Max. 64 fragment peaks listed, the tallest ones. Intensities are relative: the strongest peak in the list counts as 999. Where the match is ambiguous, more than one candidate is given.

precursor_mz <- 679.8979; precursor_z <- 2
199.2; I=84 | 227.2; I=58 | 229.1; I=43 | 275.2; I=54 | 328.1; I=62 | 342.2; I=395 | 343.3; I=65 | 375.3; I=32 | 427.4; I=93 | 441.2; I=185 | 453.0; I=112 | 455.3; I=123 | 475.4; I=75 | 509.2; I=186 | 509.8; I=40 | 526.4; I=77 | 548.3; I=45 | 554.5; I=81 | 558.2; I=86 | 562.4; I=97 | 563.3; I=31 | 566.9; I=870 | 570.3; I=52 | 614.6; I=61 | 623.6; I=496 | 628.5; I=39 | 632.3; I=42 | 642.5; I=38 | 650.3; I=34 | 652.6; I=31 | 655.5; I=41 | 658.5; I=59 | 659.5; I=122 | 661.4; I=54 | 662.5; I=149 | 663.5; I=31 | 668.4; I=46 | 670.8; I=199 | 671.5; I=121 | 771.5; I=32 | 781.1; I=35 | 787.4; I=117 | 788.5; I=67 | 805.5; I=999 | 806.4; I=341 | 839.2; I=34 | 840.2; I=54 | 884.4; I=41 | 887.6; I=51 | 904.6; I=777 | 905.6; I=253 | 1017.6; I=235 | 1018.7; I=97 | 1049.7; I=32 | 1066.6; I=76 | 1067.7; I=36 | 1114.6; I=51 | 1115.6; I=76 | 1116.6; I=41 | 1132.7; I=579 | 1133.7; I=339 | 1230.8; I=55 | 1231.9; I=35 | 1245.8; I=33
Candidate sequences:
1. ILDLVENSSIKK, 99%
Modifications: none; Formula: C60H107N15O20; Calculated mass: 1357.7817 Da; Backbone bonds with an ion: 8 of 11; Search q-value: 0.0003
Peaks accounted for: {"275.2": "y2", "475.4": "y4", "562.4": "y5", "805.5": "y7", "904.6": "y8", "453.0": "y8++", "1017.6": "y9", "509.2": "y9++", "1132.7": "y10", "566.9": "y10++", "1245.8": "y11", "623.6": "y11++", "227.2": "b2", "342.2": "b3", "455.3": "b4", "554.5": "b5", "884.4": "b8", "658.5": "y6-H2O", "659.5": "y6-NH3", "787.4": "y7-H2O", "887.6": "y8-NH3", "1114.6": "y10-H2O", "1115.6": "y10-NH3", "1066.6": "b10-H2O", "199.2": "a2", "427.4": "a4", "526.4": "a5", "655.5": "a6", "670.8": "parent-H2O++", "563.3": "y5 isotope", "806.4": "y7 isotope", "905.6": "y8 isotope", "1018.7": "y9 isotope", "1116.6": "y10-NH3 isotope", "1133.7": "y10 isotope"}

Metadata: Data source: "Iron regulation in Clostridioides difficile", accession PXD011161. Source organism: Clostridioides difficile 050-P50-2011. The digesting enzyme was trypsin. Instrument used: LTQ Orbitrap Elite. Fragmentation used: CID. Fragment m/z values are accurate only to about 0.5.